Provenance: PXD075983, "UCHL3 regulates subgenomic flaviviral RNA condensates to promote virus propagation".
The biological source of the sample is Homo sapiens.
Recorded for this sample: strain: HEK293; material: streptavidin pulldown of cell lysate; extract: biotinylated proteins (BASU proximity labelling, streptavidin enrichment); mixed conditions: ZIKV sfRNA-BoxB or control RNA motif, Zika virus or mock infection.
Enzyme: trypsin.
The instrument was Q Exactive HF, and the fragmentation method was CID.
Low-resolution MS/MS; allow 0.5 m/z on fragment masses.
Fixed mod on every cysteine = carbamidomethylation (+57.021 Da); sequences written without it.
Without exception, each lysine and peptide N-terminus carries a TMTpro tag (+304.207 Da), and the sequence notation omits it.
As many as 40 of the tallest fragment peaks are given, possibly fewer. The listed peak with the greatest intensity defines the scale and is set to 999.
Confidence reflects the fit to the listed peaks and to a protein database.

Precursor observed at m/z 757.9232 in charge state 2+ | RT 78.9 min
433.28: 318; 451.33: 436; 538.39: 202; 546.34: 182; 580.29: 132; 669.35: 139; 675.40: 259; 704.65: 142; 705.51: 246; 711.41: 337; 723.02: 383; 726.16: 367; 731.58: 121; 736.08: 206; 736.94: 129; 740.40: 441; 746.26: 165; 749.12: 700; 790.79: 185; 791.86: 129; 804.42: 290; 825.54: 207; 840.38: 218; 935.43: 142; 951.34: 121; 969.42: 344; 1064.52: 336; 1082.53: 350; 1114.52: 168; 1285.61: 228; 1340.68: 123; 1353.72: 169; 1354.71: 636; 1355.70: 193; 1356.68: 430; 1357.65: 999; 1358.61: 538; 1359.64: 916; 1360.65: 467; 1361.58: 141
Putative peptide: QIEEMEK
Confidence: very strong
Other candidates: none
Modified residues: only the fixed ones | Elemental formula: C53[13C]14H113N11[15N]4O21S | Calculated mass: 1513.8307 Da | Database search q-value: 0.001 | Precursor neutral mass: 1513.832 Da | Order taken from the database: none
Ions assigned: 433.28 b1; 451.33 y1; 546.34 b2; 580.29 y2; 675.40 b3; 711.41 y3; 749.12 precursor-H2O++; 804.42 b4; 840.38 y4; 935.43 b5; 969.42 y5; 1064.52 b6; 1082.53 y6